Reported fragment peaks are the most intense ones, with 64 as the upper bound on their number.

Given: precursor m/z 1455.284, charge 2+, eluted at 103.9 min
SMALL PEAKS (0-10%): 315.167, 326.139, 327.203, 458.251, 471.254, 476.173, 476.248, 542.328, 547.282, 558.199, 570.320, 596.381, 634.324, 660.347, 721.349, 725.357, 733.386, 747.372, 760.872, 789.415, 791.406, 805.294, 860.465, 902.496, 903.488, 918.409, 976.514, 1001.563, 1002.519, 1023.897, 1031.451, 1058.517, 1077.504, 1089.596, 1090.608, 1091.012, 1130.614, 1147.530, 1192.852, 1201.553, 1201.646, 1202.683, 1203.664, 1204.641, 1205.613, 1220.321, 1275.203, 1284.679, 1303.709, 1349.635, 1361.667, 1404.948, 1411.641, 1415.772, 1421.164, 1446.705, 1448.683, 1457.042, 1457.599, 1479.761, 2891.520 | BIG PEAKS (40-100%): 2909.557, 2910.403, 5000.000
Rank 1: VGATAAVYTAAILEYLTAEVLELAGNASK - 0.90
Modifications: none; Theoretical neutral mass: 2908.5434 Da; Share of listed intensity explained: 32%; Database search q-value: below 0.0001; Neutral mass: 2908.553 Da; Order taken from the database: V1-A6, T9-A11, E14-Y15, L16-T17, E22-L23, G25-K29
Fragment ions: 476.248 [y5] | 547.282 [y6] | 789.415 [y8] | 902.496 [y9] | 1001.563 [y10] | 1130.614 [y11] | 1201.646 [y12] | 1415.772 [y14] | 471.254 [b6] | 570.320 [b7] | 733.386 [b8] | 976.514 [b11] | 1089.596 [b12] | 1202.683 [b13] | 1284.679 [y13-H2O] | 542.328 [a7] | 2909.557 [p] | 1090.608 [b12 isotope]

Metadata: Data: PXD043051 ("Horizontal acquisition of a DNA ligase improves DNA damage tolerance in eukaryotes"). The material is from Adineta vaga. Conditions of this sample: material: whole animal soluble protein extract. Proteolysis: trypsin. These spectra were measured on timsTOF Pro.